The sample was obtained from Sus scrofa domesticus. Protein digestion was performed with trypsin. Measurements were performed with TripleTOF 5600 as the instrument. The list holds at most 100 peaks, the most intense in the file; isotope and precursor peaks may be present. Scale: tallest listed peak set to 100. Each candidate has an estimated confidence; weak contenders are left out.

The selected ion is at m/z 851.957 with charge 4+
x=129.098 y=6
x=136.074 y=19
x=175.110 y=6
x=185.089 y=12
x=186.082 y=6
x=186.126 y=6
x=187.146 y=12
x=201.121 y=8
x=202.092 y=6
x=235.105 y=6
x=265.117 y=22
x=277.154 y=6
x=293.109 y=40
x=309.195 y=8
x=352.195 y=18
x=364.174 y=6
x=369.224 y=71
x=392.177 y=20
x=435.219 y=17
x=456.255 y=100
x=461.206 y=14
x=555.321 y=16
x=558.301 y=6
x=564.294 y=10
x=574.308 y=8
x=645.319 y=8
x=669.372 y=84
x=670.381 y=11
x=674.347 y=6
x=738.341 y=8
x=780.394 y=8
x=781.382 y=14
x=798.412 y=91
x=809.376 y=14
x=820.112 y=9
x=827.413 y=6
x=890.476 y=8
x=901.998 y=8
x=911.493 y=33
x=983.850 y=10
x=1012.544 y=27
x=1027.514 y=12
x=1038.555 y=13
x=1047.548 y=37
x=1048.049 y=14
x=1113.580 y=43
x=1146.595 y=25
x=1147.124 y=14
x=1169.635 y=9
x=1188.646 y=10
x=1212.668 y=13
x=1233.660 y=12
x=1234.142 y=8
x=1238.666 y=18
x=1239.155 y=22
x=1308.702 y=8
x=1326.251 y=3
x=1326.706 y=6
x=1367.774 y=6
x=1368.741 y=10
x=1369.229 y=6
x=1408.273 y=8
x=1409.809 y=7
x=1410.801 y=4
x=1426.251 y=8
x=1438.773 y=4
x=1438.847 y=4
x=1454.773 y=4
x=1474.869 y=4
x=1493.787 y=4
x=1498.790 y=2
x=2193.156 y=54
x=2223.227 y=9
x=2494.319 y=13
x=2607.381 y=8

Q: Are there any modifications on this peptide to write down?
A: No, none to report.

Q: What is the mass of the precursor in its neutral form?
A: M = (m/z − 1.00728) × 4 = 3403.799 Da.

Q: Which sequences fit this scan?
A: YEVSIYALKDTLTSRPAQGVVTTLENVSPPR
Estimated probability: 0.99
Also possible: none found

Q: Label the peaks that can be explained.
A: 369.224 y3 | 456.255 y4 | 555.321 y5 | 669.372 y6 | 798.412 y7 | 911.493 y8 | 1012.544 y9 | 1113.580 y10 | 1212.668 y11 | 1368.741 y13 | 2223.227 y21 | 1169.635 y22²⁺ | 1233.660 y23²⁺ | 293.109 b2 | 392.177 b3 | 1047.548 b19²⁺ | 2193.156 b20 | 1146.595 b21²⁺ | 2494.319 b23 | 2607.381 b24 | 983.850 b27³⁺ | 352.195 y3-NH3 | 780.394 y7-H2O | 781.382 y7-NH3 | 901.998 y17-H2O²⁺ | 1454.773 y27-H2O²⁺ | 1498.790 y28-NH3²⁺ | 461.206 b4-H2O | 1038.555 b19-H2O²⁺ | 1188.646 b22-NH3²⁺ | 1238.666 b23-H2O²⁺ | 265.117 a2 | 201.121 internal-SI | 235.105 internal-YA | 277.154 internal-IY | 136.074 immonium Y | 1048.049 b19²⁺ 13C

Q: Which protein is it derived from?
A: Fibronectin (FN1, A0A8D1VDG8), residues 1880 to 1910 (not unique: other genes encoding it, 11).

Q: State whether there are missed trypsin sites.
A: The peptide has 1, after K9.

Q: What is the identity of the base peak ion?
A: m/z 456.255 is y4: the last 4 residues (SPPR), charge 1+.